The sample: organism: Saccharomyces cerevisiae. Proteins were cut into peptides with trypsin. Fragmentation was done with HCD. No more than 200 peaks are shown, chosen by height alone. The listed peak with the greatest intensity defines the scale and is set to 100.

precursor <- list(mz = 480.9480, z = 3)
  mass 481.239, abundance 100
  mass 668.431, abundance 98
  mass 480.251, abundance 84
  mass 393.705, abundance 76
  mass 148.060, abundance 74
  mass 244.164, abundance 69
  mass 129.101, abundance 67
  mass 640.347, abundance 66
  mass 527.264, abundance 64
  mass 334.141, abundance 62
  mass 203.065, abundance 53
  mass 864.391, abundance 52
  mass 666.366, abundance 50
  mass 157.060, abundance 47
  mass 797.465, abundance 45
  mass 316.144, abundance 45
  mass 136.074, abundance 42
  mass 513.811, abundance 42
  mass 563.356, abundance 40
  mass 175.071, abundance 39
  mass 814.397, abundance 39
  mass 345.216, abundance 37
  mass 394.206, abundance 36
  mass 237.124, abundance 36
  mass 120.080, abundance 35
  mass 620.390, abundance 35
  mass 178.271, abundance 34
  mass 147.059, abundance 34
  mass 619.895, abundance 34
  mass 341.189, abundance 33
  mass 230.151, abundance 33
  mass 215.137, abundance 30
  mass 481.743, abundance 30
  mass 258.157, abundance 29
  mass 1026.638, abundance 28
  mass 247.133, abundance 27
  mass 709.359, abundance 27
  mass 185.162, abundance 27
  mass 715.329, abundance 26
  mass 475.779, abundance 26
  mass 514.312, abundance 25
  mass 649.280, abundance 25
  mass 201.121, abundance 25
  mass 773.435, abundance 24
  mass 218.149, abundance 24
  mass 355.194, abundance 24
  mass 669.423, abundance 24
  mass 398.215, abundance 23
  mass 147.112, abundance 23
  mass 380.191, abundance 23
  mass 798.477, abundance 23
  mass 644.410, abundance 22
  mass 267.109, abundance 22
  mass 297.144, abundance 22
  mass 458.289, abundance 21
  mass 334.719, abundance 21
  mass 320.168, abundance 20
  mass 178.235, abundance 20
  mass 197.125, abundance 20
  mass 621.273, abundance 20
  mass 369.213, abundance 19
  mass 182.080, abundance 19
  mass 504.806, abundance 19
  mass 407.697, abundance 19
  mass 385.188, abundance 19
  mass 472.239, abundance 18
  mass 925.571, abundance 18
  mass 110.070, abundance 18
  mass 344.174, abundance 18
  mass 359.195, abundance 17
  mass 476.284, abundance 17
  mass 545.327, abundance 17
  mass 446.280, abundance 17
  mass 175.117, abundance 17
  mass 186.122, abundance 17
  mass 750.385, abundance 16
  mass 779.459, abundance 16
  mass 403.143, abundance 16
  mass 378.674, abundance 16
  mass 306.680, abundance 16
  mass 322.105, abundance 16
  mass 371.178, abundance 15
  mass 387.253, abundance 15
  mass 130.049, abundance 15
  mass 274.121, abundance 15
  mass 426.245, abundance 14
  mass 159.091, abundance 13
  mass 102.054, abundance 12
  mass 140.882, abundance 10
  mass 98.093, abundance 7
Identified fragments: 147.11 is y1, 244.16 is y2, 345.22 is y3, 458.29 is y4, 668.43 is y6, 334.72 is y6^2+, 797.47 is y7, 925.57 is y8, 1026.64 is y9, 513.81 is y9^2+, 563.36 is y10^2+, 619.90 is y11^2+, 203.07 is b2, 316.14 is b3, 129.10 is y1-H2O, 779.46 is y7-H2O, 504.81 is y9-H2O^2+, 175.07 is a2, 355.19 is internal-KEP, 102.05 is immonium E, 514.31 is y9^2+ isotope
Sequence: SDLVTKEPLITPK
Probability: 0.99
Modifications: none
Bonds covered: 10 of 12
Specificity: one end was not made by the enzyme
Residues whose order the peaks leave open: S1-D2, P8-L9